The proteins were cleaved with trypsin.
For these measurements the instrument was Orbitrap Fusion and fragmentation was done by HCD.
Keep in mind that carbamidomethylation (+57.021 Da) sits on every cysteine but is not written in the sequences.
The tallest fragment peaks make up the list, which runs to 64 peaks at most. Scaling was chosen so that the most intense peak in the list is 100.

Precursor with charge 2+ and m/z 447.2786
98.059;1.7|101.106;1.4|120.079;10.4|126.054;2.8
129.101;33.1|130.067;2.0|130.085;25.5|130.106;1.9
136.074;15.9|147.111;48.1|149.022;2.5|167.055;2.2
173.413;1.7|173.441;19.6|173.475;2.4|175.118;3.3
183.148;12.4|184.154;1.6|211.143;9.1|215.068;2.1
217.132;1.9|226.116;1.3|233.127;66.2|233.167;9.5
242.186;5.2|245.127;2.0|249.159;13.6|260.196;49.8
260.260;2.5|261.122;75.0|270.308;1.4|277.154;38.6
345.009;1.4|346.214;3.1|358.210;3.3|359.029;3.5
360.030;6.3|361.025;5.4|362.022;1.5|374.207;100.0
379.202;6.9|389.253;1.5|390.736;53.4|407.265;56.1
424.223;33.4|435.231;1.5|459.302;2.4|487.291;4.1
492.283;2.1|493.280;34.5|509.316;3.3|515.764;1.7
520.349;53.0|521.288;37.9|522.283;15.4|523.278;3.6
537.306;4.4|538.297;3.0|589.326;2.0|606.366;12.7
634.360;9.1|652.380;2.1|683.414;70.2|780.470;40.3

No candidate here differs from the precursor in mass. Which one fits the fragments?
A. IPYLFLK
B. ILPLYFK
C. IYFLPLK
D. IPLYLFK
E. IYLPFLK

A.

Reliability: confident, 99%
Matched peaks: {"374.21": "b3", "261.12": "PY internal", "683.41": "y5", "233.13": "PY-CO internal", "407.27": "y3", "390.74": "y6++", "520.35": "y4", "260.20": "y2", "147.11": "y1", "780.47": "y6", "277.15": "YL internal", "424.22": "YLF internal", "129.10": "y1-H2O", "130.09": "y1-NH3", "136.07": "Imm-Y", "249.16": "YL-CO internal", "606.37": "a5", "183.15": "a2", "120.08": "Imm-F", "634.36": "b5", "211.14": "b2", "242.19": "y2-H2O", "537.31": "YLFL internal", "487.29": "b4", "346.21": "a3", "130.11": "y1-H2O 13C", "389.25": "y3-H2O"}